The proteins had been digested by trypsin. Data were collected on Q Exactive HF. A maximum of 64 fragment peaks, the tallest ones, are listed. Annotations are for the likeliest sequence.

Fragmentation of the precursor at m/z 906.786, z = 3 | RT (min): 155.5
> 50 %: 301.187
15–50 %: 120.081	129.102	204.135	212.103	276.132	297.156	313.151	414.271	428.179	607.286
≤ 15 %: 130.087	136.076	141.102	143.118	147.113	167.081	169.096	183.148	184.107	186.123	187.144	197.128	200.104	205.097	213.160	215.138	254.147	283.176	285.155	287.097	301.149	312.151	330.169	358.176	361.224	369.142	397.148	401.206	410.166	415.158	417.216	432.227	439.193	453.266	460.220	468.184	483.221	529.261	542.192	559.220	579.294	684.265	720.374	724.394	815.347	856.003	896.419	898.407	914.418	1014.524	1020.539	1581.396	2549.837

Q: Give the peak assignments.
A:
120.08,imm F
129.10,y1-H2O
130.09,y1-NH3
136.08,imm Y
147.11,y1
186.12,y2-H2O
187.14,a2
197.13,b2-H2O
204.14,y2
215.14,b2
283.18,y3-H2O
287.10,internal-GND
297.16,internal-PAQ
301.19,y3
312.15,b3-H2O
313.15,internal-PNT
330.17,b3
401.21,b4
414.27,y4
415.16,internal-QGND
428.18,internal-PNTD
460.22,internal-PAQY
529.26,b5
559.22,internal-PNTDM
607.29,internal-PAQYF
720.37,internal-PAQYFL
724.39,y6
815.35,b8
896.42,b9-H2O
914.42,b9
1020.54,y9

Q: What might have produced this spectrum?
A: ITDAQGNDVLIPNTDMPAQYFLPGK - 0.99

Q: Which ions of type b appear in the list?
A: b2, b3, b4, b5, b8 and b9.